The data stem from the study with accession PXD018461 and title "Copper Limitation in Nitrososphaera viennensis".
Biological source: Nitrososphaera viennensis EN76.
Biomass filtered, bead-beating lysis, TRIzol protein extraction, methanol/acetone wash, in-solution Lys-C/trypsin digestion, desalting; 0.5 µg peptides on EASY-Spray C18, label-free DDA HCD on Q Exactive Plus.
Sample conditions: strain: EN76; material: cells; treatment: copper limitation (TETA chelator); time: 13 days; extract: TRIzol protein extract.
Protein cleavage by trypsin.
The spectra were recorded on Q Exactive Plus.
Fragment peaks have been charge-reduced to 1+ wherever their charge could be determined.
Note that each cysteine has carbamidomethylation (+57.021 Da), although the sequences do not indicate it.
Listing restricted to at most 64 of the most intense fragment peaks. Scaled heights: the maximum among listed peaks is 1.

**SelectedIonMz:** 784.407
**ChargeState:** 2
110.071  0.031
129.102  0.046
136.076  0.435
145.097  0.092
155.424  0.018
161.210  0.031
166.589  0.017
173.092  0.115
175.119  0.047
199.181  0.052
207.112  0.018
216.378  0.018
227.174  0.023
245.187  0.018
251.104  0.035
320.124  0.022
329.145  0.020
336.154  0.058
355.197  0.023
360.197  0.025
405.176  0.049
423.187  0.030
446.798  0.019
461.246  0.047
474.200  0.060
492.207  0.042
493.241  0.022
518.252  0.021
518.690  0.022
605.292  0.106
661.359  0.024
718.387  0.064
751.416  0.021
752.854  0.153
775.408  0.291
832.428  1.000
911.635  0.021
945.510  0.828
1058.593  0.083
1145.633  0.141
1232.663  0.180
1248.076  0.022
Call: TAYSSILGGGSITANR
Match confidence: 99%
Elemental formula: C66H110N20O24 | Theoretical neutral mass: 1566.8002 Da | Bond coverage: 12 of 15 | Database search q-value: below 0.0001 | Taxon: Nitrososphaera viennensis | Order not fixed by the main ion series: T1-A2, S11-I12, A14-N15
Annotation: Y immonium = 136.076, a2+ = 145.097, b2+ = 173.092, y1+ = 175.119, internal-IL-CO = 199.181, internal-IL = 227.174, internal-YS = 251.104, b3+ = 336.154, y3+ = 360.197, b4-H2O+ = 405.176, b4+ = 423.187, y4+ = 461.246, b5-H2O+ = 492.207, b6-H2O+ = 605.292, y6+ = 661.359, y7+ = 718.387, y8+ = 775.408, y9+ = 832.428, y10+ = 945.510, y11+ = 1058.593, y12+ = 1145.633, y13+ = 1232.663